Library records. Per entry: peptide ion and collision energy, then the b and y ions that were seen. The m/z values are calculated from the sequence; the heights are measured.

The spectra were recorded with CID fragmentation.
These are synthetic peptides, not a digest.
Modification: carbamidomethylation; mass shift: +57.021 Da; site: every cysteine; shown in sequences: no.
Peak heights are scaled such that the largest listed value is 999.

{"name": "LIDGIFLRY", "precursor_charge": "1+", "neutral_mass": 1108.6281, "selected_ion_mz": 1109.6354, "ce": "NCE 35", "peaks": [[338.18, 3, "y(2)"], [342.20, 1, "b(3)"], [399.22, 10, "b(4)"], [451.27, 5, "y(3)"], [512.31, 5, "b(5)"], [598.33, 8, "y(4)"], [659.38, 18, "b(6)"], [711.42, 5, "y(5)"], [768.44, 999, "y(6)"], [772.46, 5, "b(7)"], [883.47, 21, "y(7)"], [928.56, 130, "b(8)"], [996.55, 4, "y(8)"]]}

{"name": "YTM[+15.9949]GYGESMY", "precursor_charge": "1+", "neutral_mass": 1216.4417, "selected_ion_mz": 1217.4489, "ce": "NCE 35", "peaks": [[400.15, 7, "y(3)"], [412.15, 22, "b(3)"], [469.18, 42, "b(4)"], [529.20, 11, "y(4)"], [586.22, 63, "y(5)"], [632.24, 242, "b(5)"], [689.26, 92, "b(6)"], [749.28, 92, "y(6)"], [806.30, 348, "y(7)"], [818.30, 474, "b(7)"], [905.33, 311, "b(8)"], [953.34, 443, "y(8)"], [1036.38, 999, "b(9)"], [1054.39, 51, "y(9)"]]}

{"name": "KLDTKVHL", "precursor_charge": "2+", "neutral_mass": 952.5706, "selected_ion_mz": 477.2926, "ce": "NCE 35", "peaks": [[242.19, 57, "b(2)"], [269.16, 142, "y(2)"], [299.19, 9, "y(5)^2+"], [343.22, 4, "b(6)^2+"], [357.21, 110, "b(3)"], [368.23, 51, "y(3)"], [411.75, 999, "b(7)^2+"], [413.25, 148, "y(7)^2+"], [458.26, 22, "b(4)"], [496.32, 26, "y(4)"], [586.36, 58, "b(5)"], [597.37, 170, "y(5)"], [685.42, 97, "b(6)"], [712.40, 404, "y(6)"], [822.48, 334, "b(7)"], [825.48, 414, "y(7)"]]}

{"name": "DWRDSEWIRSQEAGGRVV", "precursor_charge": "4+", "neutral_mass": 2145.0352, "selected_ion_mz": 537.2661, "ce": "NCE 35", "peaks": [[187.13, 14, "y(3)^2+"], [217.15, 15, "y(2)"], [244.15, 46, "y(5)^2+"], [279.67, 82, "y(6)^2+"], [287.12, 5, "b(4)^2+"], [302.11, 18, "b(2)"], [330.64, 15, "b(5)^2+"], [344.19, 14, "y(7)^2+"], [353.53, 11, "y(10)^3+"], [373.26, 14, "y(3)"], [391.22, 28, "y(11)^3+"], [395.16, 212, "b(6)^2+"], [408.22, 11, "y(8)^2+"], [415.53, 17, "b(9)^3+"], [430.28, 113, "y(4)"], [444.54, 19, "b(10)^3+"], [451.74, 27, "y(9)^2+"], [453.25, 304, "y(12)^3+"], [458.21, 20, "b(3)"], [487.23, 910, "b(11)^3+"], [487.30, 910, "y(5)"], [488.20, 541, "b(7)^2+"], [496.26, 25, "y(13)^3+"], [525.27, 86, "y(14)^3+"], [529.79, 101, "y(10)^2+"], [530.24, 101, "b(12)^3+"], [544.74, 95, "b(8)^2+"], [553.92, 399, "b(13)^3+"], [558.34, 173, "y(6)"], [563.62, 16, "y(15)^3+"], [573.24, 139, "b(4)"], [586.33, 360, "y(11)^2+"], [591.94, 4, "b(15)^3+"], [615.65, 100, "y(16)^3+"], [622.79, 104, "b(9)^2+"], [660.27, 35, "b(5)"], [666.31, 57, "b(10)^2+"], [676.99, 64, "b(17)^3+"], [677.68, 61, "y(17)^3+"], [679.37, 394, "y(12)^2+"], [687.38, 39, "y(7)"], [730.34, 207, "b(11)^2+"], [743.89, 9, "y(13)^2+"], [787.41, 13, "y(14)^2+"], [789.32, 176, "b(6)"], [794.86, 999, "b(12)^2+"], [815.44, 6, "y(8)"], [830.38, 101, "b(13)^2+"], [858.89, 14, "b(14)^2+"], [887.40, 3, "b(15)^2+"], [902.47, 14, "y(9)"], [965.45, 4, "b(16)^2+"], [975.40, 39, "b(7)"], [1088.48, 1, "b(8)"]]}

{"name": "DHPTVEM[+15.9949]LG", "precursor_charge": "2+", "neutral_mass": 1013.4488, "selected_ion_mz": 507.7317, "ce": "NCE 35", "peaks": [[189.12, 62, "y(2)"], [226.10, 1, "b(4)^2+"], [253.09, 25, "b(2)"], [336.16, 42, "y(3)"], [340.16, 3, "b(6)^2+"], [350.15, 3, "b(3)"], [413.67, 212, "b(7)^2+"], [450.22, 10, "y(8)^2+"], [451.19, 29, "b(4)"], [465.20, 55, "y(4)"], [470.22, 999, "b(8)^2+"], [550.26, 58, "b(5)"], [564.27, 11, "y(5)"], [665.32, 3, "y(6)"], [679.30, 59, "b(6)"], [762.37, 36, "y(7)"], [826.34, 398, "b(7)"], [899.43, 2, "y(8)"], [939.42, 3, "b(8)"]]}